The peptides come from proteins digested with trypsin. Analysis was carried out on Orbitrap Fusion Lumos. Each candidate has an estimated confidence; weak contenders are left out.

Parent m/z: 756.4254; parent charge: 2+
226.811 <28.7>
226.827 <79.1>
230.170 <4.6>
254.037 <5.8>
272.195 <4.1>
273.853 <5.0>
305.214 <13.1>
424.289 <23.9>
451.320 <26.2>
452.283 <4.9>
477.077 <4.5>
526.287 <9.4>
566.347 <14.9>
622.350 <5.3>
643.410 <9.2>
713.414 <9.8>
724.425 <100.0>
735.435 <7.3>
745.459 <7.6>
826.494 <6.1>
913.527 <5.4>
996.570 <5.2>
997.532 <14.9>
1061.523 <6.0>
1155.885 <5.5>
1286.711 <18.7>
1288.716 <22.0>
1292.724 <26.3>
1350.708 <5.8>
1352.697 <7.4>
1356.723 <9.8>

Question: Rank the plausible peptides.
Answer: (+304.21)-FM(+15.99)SLFDK(+304.21) - almost certain, 99%

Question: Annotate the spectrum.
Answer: tag ion 305.214 | a1 424.289 | y1 451.320 | b1 452.283 | y2 566.347 | b3-CH4SO 622.350 | y3 713.414 | precursor-CH4SO 2+ 724.425 | b4-CH4SO 735.435 | y4 826.494 | y5 913.527 | y6-CH4SO 996.570 | b6-CH4SO 997.532 | b6 1061.523

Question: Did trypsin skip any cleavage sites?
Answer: None were missed.

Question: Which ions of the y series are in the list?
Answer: y1, y2, y3, y4 and y5.